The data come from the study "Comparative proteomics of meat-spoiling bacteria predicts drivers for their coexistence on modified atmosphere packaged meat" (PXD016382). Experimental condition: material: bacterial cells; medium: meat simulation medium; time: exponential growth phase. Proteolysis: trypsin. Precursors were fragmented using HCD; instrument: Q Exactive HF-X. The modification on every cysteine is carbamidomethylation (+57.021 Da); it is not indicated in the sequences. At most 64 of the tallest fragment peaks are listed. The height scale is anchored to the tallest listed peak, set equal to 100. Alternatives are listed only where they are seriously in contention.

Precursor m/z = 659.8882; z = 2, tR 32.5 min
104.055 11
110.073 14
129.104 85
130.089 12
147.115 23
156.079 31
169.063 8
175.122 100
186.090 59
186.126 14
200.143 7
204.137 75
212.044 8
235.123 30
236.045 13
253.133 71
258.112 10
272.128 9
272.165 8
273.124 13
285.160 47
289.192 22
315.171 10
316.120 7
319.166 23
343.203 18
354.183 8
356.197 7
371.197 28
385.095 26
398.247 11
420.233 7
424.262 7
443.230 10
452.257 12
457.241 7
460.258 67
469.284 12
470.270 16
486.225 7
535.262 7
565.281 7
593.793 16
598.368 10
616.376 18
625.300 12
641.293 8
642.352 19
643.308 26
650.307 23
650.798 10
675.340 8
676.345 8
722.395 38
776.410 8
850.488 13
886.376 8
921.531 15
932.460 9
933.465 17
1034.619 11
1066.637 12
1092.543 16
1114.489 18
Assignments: 156.079 (y1); 253.133 (y2); 354.183 (y3); 722.395 (y7); 850.488 (y8); 921.531 (y9); 1034.619 (y10); 186.090 (b2); 285.160 (b3); 398.247 (b4); 469.284 (b5); 1066.637 (b11); 235.123 (y2-18); 169.063 (b2-17); 452.257 (b5-17); 272.165 (int GTI); 470.270 (int PGTIT); 110.073 (immonium H)
Peptide matches:
1. GQVLAKPGTITPH 0.99
Chemical formula: C59H99N17O17; Monoisotopic mass: 1317.7405 Da; Precursor mass error: +16.2 ppm; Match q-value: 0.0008; Measured neutral mass: 1317.762 Da